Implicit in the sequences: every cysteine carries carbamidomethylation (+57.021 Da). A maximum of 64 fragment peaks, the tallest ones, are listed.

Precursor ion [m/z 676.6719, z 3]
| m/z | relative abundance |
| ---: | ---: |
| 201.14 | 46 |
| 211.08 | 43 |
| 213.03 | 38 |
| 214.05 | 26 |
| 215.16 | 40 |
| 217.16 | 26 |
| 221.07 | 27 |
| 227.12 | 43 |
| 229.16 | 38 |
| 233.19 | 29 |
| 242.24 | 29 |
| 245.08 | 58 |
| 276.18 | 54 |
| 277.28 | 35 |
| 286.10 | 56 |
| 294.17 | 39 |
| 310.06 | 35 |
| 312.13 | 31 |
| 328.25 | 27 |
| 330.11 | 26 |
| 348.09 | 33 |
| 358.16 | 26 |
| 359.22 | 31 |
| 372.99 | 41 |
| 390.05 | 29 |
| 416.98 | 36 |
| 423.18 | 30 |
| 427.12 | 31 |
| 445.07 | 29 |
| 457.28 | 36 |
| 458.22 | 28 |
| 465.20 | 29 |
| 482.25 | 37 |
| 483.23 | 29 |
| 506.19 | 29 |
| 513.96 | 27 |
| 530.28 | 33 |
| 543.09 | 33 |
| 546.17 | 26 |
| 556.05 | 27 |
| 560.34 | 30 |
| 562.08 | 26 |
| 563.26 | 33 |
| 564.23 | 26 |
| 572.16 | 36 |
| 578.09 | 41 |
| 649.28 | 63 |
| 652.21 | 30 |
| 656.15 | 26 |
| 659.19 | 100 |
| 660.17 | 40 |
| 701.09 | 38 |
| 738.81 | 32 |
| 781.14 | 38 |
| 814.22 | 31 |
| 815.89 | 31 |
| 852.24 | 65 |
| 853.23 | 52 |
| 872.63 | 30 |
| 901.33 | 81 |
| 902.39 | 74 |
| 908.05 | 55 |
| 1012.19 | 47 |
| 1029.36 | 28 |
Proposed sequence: PLVLNDEAFQSIEDYFK
Estimated probability: 99%
Other candidates: none
Modifications: none
Formula: C94H138N20O30
Calculated mass: 2026.9888 Da
Cleavages seen: 13 of 16
Protein match: Putative competence-damage inducible protein (cinA, P46323)
Species: Bacillus subtilis
Fragment annotation:
- 211.08: b2
- 294.17: y2
- 310.06: b3
- 423.18: b4
- 427.12: b8(2+)
- 457.28: y3
- 506.19: y8-H2O(2+)
- 572.16: y4
- 652.21: b6
- 701.09: y5
- 781.14: b7
- 814.22: y6
- 852.24: b8
- 901.33: y7
- 1029.36: y8

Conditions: The biological material was derived from Bacillus subtilis subsp. subtilis NCIB 3610 = ATCC 6051 = DSM 10. Digest: trypsin. Peptides were fragmented with HCD. Fragment masses are of low resolution, good to about 0.5 m/z.